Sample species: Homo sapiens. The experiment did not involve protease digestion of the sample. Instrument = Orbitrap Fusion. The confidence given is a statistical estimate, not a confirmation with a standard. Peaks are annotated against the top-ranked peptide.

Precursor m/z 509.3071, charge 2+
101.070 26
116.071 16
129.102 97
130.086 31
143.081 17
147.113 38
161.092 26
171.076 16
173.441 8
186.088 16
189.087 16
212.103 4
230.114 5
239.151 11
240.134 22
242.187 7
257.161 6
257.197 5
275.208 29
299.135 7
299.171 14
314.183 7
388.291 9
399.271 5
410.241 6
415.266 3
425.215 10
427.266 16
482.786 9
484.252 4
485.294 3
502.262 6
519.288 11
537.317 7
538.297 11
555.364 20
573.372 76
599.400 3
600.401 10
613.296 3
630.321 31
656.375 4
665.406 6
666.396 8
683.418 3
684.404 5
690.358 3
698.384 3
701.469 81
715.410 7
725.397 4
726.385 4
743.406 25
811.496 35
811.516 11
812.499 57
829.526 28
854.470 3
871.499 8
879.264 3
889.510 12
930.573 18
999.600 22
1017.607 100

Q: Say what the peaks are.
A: immonium Q 101.070, y1-18 129.102, y1-17 130.086, y1 147.113, a2 161.092, b2-18 171.076, internal-GQ 186.088, b2 189.087, internal-TQ-18 212.103, internal-TQ 230.114, internal-IK 242.187, internal-QK 257.161, y2-18 257.197, y2 275.208, b3-18 299.135, internal-GQI 299.171, internal-QKG 314.183, y3 388.291, y7(2+) 415.266, internal-KGQI 427.266, b5-18 484.252, b5 502.262, y5 573.372, b6-17 613.296, b6 630.321, y6 701.469, a7 715.410, b7-18 725.397, b7-17 726.385, b7 743.406, y7-17 812.499, y7 829.526, b8-17 854.470, b8 871.499, y8 930.573, prec 1017.607

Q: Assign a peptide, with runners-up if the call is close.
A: STQKGQIKK [almost certain, 99%]

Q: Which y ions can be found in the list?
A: y1, y2, y3, y5, y6, y7 and y8.

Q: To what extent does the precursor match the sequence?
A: That is an error of +1.8 ppm, since the calculated m/z is 509.3062.

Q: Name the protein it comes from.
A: SHC SH2 domain-binding protein 1 (SHCBP1, Q8NEM2), residues 622 to 630.